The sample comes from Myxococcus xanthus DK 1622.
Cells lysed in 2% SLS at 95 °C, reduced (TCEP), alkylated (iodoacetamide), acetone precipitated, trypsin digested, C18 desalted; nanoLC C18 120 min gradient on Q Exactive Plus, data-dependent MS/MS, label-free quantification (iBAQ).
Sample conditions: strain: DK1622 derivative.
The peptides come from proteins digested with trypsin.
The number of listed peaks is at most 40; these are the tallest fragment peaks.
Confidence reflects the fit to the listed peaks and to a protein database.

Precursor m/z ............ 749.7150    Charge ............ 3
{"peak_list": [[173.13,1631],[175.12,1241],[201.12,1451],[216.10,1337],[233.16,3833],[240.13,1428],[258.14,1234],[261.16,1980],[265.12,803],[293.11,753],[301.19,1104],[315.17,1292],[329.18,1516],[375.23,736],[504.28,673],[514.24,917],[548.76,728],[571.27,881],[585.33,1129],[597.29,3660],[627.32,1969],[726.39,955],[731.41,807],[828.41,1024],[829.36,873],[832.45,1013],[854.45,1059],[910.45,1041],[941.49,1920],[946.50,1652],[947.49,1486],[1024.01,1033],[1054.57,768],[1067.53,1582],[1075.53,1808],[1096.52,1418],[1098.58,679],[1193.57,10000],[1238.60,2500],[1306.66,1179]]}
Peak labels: 1193.57 y10; 597.29 y10^2; 941.49 b10; 173.13 a2; 1067.53 y20^2; 329.18 b4; 201.12 b2; 240.13 b3-18; 1096.52 y9; 216.10 SGA internal; 315.17 SGAV internal; 175.12 y1; 258.14 b3; 1306.66 y11; 301.19 a4; 910.45 y16^2; 1024.01 y19^2; 571.27 y4; 829.36 y6; 1054.57 b11; 548.76 y9^2
Suggested sequence: ISGAVGTFAHLPPAVEEHVC(cam)R [confident, 99%]
Chemical formula: C99H155N29O29S | Monoisotopic mass: 2246.1266 Da | Precursor error: -1.5 ppm | Matched intensity: 59% | Cleavages seen: 11 of 20 | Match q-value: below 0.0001 | Order not shown by the fragments: G6-H10, P13-V15, H18-C20